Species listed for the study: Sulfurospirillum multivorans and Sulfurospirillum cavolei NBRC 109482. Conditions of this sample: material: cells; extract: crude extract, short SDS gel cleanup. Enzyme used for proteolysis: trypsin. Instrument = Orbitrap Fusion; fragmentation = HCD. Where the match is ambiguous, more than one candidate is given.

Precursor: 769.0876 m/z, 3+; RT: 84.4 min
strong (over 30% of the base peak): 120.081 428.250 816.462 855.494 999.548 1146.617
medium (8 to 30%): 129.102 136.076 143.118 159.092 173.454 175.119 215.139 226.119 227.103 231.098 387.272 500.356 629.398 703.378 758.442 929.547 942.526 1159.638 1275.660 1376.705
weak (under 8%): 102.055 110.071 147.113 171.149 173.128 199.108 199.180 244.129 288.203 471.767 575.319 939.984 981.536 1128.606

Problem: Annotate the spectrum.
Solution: [(855.494, "y7"), (999.548, "y9"), (120.081, "F immonium"), (428.250, "y7^2"), (816.462, "b8"), (1146.617, "y10"), (942.526, "y8"), (703.378, "b7"), (629.398, "y5"), (175.119, "y1"), (929.547, "b9"), (500.356, "y4"), (1159.638, "b11"), (758.442, "y6"), (231.098, "internal-TE"), (387.272, "y3"), (227.103, "b2-NH3"), (215.139, "internal-IT"), (226.119, "b2-H2O"), (1376.705, "y12"), (1275.660, "y11"), (288.203, "y2"), (244.129, "b2"), (981.536, "y9-H2O"), (575.319, "b5"), (1128.606, "y10-H2O"), (471.767, "y8^2"), (102.055, "E immonium")]

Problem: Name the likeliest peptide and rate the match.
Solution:
#1 DKLFAGALITEFGSPEEIVIR | 0.98